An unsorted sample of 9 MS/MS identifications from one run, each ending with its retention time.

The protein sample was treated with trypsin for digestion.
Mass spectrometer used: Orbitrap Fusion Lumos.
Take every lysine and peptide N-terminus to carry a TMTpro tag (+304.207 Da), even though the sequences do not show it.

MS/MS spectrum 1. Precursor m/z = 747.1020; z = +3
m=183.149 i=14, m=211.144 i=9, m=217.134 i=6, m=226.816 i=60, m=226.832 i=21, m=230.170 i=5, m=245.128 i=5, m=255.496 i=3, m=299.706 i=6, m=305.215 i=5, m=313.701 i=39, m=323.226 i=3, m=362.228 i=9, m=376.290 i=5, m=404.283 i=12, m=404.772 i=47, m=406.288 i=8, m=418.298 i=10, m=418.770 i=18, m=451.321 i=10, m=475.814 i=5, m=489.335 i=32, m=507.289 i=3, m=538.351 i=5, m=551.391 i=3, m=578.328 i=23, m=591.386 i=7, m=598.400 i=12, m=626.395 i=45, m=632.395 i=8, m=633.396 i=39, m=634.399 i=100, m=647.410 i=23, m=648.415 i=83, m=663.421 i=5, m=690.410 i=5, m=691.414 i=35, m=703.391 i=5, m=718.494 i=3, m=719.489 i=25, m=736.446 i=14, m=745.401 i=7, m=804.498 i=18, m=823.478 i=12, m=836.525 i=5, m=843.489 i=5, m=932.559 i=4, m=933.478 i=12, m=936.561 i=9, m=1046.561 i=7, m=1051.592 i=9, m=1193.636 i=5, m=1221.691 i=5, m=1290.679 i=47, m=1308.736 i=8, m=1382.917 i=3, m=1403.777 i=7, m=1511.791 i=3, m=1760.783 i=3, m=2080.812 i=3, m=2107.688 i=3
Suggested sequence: LAHPIIPFITETIWQR, probability 0.99
Peak labels: 305.215: intact tag, 313.701: b3^2, 362.228: b4^2, 418.298: b1, 418.770: b5^2, 489.335: b2, 598.400: a3, 626.395: b3, 703.391: y5, 836.525: b5, 933.478: y7, 1046.561: y8, 1193.636: y9, 1290.679: y10, 1403.777: y11
Another precursor seems to contribute: MAALIQSGLDLSPIITHR, 3+, precursor 747.43. Ions: 507.289: b2, 578.328: b3, 691.414: b4, 736.446: y6, 804.498: b5, 823.478: y7, 932.559: b6, 936.561: y8, 1051.592: y9, 1221.691: y11
RT (min): 90.2

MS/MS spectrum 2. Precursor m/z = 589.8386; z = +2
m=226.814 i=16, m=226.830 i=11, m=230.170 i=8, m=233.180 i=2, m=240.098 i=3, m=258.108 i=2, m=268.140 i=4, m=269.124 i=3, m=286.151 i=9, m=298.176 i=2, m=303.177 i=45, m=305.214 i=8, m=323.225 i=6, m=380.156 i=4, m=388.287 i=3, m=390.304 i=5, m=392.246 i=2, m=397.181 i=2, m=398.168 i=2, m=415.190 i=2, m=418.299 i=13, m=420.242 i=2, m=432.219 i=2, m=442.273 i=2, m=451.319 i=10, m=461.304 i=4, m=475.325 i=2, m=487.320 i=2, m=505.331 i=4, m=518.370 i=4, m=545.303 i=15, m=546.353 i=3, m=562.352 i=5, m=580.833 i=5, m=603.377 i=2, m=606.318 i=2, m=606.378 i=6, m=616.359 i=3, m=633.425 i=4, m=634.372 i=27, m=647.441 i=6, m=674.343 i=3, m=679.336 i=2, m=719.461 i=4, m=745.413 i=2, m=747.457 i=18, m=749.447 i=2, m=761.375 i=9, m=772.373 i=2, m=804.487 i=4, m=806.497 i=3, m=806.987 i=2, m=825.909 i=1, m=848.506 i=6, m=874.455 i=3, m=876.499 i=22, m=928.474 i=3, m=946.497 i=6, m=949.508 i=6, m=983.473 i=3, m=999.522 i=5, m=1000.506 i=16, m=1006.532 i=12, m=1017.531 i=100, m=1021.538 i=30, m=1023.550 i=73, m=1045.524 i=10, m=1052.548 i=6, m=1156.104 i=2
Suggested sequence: LSELEQR, probability 0.95
Peak labels: 286.151: y2-NH3, 303.177: y2, 305.214: intact tag, 390.304: a1, 415.190: y3-NH3, 418.299: b1, 432.219: y3, 487.320: b2-H2O, 505.331: b2, 545.303: y4, 580.833: parent-H2O^2, 606.378: a3, 616.359: b3-H2O, 634.372: b3, 674.343: y5, 719.461: a4, 747.457: b4, 761.375: y6, 848.506: a5, 876.499: b5
RT (min): 52.9

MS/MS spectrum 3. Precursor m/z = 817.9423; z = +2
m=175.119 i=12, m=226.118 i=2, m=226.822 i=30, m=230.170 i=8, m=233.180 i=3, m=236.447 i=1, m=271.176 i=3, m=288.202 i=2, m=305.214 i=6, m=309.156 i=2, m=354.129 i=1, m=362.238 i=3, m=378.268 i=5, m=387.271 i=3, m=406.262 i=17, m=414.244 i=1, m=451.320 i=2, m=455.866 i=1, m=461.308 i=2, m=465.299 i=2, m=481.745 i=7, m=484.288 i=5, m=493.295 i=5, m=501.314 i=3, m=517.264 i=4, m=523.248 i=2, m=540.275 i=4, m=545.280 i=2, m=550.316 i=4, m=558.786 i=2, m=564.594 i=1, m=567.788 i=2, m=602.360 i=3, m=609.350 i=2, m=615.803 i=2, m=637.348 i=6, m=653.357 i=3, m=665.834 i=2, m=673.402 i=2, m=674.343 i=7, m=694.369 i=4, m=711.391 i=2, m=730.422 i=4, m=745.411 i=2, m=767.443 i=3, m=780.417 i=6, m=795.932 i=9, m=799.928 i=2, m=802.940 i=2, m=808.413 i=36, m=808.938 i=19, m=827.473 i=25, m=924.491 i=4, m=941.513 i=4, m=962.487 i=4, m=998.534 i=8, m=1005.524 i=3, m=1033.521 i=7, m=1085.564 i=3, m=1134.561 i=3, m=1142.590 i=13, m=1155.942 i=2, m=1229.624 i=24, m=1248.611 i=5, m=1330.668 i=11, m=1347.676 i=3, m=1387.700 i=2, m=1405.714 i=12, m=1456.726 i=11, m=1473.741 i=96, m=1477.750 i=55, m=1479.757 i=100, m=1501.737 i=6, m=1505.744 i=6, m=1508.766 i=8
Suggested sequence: TSGSGNPGATNVLR, probability 0.99
Peak labels: 175.119: y1, 226.118: int. PGA, 271.176: y2-NH3, 288.202: y2, 305.214: intact tag, 378.268: a1, 387.271: y3, 406.262: b1, 414.244: y8^2, 465.299: a2, 484.288: y4-NH3, 493.295: b2, 501.314: y4, 540.275: int. PGATNV, 550.316: b3, 602.360: y5, 609.350: a4, 637.348: b4, 673.402: y6, 694.369: b5, 730.422: y7, 780.417: a6, 808.413: b6, 808.938: parent-H2O^2, 827.473: y8, 924.491: y9-NH3, 941.513: y9, 962.487: b8, 998.534: y10, 1005.524: a9, 1033.521: b9, 1085.564: y11, 1134.561: b10, 1142.590: y12, 1229.624: y13, 1248.611: b11, 1330.668: b12-NH3, 1347.676: b12
RT (min): 42.0

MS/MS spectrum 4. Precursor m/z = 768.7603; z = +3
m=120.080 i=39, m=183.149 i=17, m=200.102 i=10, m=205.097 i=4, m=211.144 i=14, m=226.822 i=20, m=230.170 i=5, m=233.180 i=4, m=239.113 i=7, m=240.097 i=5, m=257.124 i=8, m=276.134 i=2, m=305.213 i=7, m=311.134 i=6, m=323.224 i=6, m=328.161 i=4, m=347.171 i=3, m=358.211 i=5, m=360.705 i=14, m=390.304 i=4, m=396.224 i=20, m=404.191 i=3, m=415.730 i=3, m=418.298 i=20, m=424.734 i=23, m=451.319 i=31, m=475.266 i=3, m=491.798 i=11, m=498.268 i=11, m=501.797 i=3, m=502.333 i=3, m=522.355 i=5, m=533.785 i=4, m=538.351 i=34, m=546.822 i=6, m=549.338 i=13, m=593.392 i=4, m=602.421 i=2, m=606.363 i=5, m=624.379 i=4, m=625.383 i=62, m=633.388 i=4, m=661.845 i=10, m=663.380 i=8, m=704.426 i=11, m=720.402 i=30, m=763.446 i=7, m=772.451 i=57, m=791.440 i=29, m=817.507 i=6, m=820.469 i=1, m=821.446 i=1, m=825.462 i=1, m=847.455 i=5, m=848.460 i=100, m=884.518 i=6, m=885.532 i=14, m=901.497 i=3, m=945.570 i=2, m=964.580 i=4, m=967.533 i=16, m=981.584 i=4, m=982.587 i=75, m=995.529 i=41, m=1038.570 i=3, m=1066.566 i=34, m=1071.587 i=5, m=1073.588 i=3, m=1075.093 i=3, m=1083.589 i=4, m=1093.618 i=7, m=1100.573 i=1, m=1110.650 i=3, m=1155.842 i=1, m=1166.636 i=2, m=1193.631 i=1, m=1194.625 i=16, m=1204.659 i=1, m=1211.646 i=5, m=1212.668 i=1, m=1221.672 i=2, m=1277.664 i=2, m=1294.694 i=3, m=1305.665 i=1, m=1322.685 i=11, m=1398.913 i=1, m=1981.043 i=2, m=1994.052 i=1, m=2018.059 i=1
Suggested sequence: LMGGGAGFAQQPLFSSK, probability 0.99
Peak labels: 120.080: imm. F, 183.149: int. PL-CO, 200.102: int. AQ, 205.097: int. GF, 211.144: int. PL, 257.124: int. QQ, 276.134: int. AGF, 305.213: intact tag, 328.161: int. AQQ, 347.171: int. FAQ, 358.211: int. PLF, 390.304: a1, 404.191: int. GFAQ, 418.298: b1, 451.319: y1, 491.798: y6^2, 538.351: y2, 546.822: y7-H2O^2, 549.338: b2, 606.363: b3, 625.383: y3, 663.380: b4, 720.402: b5, 763.446: a6, 772.451: y4, 791.440: b6, 820.469: a7, 821.446: y13^2, 848.460: b7, 885.532: y5, 964.580: y6-H2O, 967.533: a8, 982.587: y6, 995.529: b8, 1038.570: a9, 1066.566: b9, 1093.618: y7-NH3, 1110.650: y7, 1166.636: a10, 1194.625: b10, 1221.672: y8-NH3, 1294.694: a11, 1305.665: b11-NH3, 1322.685: b11
RT (min): 82.2

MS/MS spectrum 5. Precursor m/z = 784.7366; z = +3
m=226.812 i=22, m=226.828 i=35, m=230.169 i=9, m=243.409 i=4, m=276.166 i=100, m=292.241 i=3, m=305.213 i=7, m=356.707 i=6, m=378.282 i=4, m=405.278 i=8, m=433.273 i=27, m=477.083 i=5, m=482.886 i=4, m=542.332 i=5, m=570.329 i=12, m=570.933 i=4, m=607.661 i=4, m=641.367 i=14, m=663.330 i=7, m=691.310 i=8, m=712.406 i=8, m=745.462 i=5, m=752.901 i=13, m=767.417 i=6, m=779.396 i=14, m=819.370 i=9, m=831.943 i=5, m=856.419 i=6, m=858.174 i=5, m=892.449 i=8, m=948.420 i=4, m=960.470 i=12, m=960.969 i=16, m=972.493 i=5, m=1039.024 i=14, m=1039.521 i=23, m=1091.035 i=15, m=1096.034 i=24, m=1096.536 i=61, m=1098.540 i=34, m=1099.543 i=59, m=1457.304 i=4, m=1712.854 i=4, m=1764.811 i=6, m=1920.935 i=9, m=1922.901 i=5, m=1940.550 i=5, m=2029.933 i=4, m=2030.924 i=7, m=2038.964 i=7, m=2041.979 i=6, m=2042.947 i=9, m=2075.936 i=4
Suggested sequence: QHAAMEKEQWNDTR, probability 0.99
Peak labels: 276.166: y2, 305.213: intact tag, 356.707: b4^2, 405.278: a1, 433.273: b1, 542.332: a2, 570.329: b2, 641.367: b3, 691.310: y5, 712.406: b4, 767.417: b8^2, 819.370: y6, 856.419: y11^2, 948.420: y7, 960.470: y13^2, 960.969: y13^2 13C, 972.493: b6, 1039.024: b12^2, 1039.521: b12^2 13C
RT (min): 41.1

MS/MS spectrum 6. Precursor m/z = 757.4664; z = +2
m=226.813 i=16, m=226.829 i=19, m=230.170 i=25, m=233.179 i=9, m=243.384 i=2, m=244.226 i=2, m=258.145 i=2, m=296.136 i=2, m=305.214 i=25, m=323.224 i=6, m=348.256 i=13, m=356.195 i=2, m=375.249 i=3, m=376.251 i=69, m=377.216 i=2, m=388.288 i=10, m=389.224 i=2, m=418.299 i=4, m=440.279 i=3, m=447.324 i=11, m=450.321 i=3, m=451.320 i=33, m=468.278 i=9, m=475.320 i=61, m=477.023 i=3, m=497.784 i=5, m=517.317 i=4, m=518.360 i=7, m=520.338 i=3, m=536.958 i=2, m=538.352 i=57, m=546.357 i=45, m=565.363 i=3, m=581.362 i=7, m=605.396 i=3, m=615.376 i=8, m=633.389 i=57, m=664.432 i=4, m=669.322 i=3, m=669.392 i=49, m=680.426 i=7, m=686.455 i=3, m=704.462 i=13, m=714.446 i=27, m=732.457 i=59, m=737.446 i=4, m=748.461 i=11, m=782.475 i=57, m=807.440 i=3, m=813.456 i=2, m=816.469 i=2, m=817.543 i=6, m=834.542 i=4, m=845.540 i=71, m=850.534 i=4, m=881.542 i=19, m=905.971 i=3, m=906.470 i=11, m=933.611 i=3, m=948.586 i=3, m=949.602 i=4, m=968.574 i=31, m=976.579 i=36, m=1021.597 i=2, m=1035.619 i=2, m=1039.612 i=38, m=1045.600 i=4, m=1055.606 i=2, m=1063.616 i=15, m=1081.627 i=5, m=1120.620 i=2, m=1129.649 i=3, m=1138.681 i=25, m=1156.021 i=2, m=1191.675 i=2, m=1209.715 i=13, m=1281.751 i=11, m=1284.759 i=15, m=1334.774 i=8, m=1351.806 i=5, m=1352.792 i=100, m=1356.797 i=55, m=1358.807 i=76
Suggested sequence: AVASVLMSK, probability 0.99
Peak labels: 258.145: int. VAS, 305.214: intact tag, 348.256: a1, 376.251: b1, 447.324: a2, 451.320: y1, 475.320: b2, 518.360: a3, 520.338: y2-H2O, 538.352: y2, 546.357: b3, 605.396: a4, 615.376: b4-H2O, 633.389: b4, 669.392: y3, 704.462: a5, 714.446: b5-H2O, 732.457: b5, 748.461: parent-H2O^2, 782.475: y4, 817.543: a6, 845.540: b6, 881.542: y5, 948.586: a7, 968.574: y6, 976.579: b7, 1021.597: y7-H2O, 1035.619: a8, 1039.612: y7, 1045.600: b8-H2O, 1063.616: b8, 1138.681: y8
RT (min): 73.1

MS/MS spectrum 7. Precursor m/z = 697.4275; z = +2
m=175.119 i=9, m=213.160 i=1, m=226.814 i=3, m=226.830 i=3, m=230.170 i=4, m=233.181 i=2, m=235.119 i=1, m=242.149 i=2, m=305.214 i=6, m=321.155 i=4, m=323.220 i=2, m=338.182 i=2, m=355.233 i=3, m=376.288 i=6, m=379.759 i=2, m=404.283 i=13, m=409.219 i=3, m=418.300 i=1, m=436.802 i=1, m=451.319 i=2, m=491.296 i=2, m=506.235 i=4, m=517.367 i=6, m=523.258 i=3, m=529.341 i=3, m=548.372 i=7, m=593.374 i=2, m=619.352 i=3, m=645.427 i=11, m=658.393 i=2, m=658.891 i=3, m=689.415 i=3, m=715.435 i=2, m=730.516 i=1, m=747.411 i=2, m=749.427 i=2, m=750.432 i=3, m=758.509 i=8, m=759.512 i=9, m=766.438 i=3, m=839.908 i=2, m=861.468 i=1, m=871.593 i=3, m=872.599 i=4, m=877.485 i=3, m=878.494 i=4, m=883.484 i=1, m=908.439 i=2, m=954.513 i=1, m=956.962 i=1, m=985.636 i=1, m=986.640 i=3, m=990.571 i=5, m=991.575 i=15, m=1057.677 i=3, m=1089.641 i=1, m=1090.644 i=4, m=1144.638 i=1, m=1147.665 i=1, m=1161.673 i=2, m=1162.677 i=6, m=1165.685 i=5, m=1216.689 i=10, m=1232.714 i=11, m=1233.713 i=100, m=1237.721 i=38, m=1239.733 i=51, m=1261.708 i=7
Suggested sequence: VLQLINAYR, probability 0.99
Peak labels: 175.119: y1, 305.214: intact tag, 321.155: y2-NH3, 338.182: y2, 376.288: a1, 404.283: b1, 409.219: y3, 506.235: y4-NH3, 517.367: b2, 523.258: y4, 645.427: b3, 730.516: a4, 749.427: y6, 758.509: b4, 871.593: b5, 877.485: y7, 985.636: b6, 990.571: y8
RT (min): 84.6

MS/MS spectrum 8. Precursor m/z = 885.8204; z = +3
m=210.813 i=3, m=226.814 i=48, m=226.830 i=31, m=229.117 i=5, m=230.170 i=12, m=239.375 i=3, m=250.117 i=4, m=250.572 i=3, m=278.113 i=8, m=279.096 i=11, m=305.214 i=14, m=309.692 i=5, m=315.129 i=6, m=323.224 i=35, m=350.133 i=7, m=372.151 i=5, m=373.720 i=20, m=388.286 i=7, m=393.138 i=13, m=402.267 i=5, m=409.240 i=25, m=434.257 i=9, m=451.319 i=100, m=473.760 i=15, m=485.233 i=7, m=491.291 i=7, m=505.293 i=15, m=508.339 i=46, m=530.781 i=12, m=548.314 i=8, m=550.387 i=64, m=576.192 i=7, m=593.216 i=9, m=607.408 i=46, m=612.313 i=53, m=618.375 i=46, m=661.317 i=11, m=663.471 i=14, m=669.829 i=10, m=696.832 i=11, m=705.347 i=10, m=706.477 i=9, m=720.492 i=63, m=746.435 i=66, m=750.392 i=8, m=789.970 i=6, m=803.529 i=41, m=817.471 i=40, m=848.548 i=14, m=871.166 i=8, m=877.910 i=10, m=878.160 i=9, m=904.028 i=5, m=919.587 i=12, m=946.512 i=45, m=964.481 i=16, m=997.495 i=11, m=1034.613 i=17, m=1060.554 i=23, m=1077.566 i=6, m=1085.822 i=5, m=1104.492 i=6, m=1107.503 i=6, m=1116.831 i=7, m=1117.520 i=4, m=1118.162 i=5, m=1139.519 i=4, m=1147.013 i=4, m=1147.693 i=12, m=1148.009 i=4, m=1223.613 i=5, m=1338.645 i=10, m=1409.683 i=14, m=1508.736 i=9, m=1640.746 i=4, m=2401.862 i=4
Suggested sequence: EALQAENYDAVIDAQGLVK, probability 0.99
Peak labels: 229.117: int. ID, 250.117: int. NY-CO, 278.113: int. NY, 279.096: int. YD, 305.214: intact tag, 315.129: int. AEN, 350.133: int. YDA, 372.151: int. DAQG, 393.138: int. NYD, 434.257: b1, 451.319: y1, 505.293: b2, 550.387: y2, 618.375: b3, 663.471: y3, 720.492: y4, 746.435: b4, 817.471: b5, 848.548: y5, 919.587: y6, 946.512: b6, 1034.613: y7, 1060.554: b7, 1147.693: y8, 1223.613: b8, 1338.645: b9, 1409.683: b10, 1508.736: b11
RT (min): 80.2

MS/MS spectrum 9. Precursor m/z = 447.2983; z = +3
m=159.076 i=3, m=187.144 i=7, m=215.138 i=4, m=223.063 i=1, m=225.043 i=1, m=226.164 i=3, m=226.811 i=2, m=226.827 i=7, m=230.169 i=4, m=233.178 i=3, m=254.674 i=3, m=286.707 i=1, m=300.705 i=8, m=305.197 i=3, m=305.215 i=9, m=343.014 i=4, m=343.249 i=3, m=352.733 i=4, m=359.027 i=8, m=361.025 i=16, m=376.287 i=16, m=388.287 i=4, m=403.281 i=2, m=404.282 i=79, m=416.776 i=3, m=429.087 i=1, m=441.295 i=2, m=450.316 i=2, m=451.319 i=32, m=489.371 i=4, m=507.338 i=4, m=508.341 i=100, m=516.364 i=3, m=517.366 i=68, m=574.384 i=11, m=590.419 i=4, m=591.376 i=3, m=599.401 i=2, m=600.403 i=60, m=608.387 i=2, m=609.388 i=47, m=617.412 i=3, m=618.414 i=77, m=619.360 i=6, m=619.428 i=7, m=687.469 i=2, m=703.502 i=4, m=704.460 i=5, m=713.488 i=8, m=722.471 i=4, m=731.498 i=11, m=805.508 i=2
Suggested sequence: VITLTGK, probability 0.99
Peak labels: 159.076: int. TG, 187.144: int. IT-CO, 215.138: int. IT, 226.164: y1^2, 254.674: y2^2, 305.197: y3^2, 305.215: intact tag, 352.733: y4-H2O^2, 376.287: a1, 404.282: b1, 441.295: parent-H2O^3, 451.319: y1, 489.371: a2, 508.341: y2, 517.366: b2, 590.419: a3, 591.376: y3-H2O, 600.403: b3-H2O, 609.388: y3, 618.414: b3, 703.502: a4, 704.460: y4-H2O, 713.488: b4-H2O, 722.471: y4, 731.498: b4, 805.508: y5-H2O
RT (min): 67.2